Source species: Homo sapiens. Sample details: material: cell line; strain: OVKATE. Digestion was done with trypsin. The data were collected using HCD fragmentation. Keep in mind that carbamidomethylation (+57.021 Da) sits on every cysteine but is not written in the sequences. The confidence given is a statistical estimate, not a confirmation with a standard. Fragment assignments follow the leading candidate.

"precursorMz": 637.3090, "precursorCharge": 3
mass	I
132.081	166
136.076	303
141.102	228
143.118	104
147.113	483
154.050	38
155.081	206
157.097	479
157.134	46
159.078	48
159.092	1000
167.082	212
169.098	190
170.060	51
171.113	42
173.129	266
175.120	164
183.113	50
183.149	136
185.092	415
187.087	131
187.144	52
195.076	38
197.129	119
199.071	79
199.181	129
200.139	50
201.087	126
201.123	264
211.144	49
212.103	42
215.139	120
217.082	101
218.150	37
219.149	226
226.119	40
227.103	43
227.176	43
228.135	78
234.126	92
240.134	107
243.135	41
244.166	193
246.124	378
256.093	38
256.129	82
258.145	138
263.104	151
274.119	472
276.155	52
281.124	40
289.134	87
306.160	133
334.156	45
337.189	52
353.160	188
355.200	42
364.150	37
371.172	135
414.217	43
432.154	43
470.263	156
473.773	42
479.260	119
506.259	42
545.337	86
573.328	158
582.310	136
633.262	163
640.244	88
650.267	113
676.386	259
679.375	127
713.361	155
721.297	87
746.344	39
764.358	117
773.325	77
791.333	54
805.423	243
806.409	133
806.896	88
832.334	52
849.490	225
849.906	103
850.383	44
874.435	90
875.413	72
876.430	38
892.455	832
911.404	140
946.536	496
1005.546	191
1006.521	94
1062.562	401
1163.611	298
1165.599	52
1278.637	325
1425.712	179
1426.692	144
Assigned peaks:
147.113  y1
276.155  y2
545.337  y4
676.386  y5
805.423  y6
892.455  y7
1005.546  y8
1062.562  y9
1163.611  y10
582.310  y10²⁺
1278.637  y11
1425.712  y12
713.361  y12²⁺
806.409  y13²⁺
849.906  y14²⁺
212.103  b2
258.145  y2-H2O
874.435  y7-H2O
281.124  b3-H2O
353.160  int PSW-H2O
364.150  int FDT
371.172  int PSW
159.092  immonium W
ID: [Carbamyl]-APSWFDTGLSEMRLEK 99%
Modified residues: carbamylation on the N-terminus
Precursor error: +0.6 ppm
Cleavages seen: 13 of 15
From protein: Alpha-crystallin B chain (CRYAB, P02511)
Position in protein: 57-72
Organism: Homo sapiens
Neutral mass: 1908.905 Da
Order taken from the database: A1-P2, R13-L14
Apparently also in the isolation window: SM[Oxidation]MGGGLAEIPGLSINFAK/3 at m/z 636.99, with y2 218.150, y4 479.260, b7 650.267, y6 679.375, b8 721.297, y9 946.536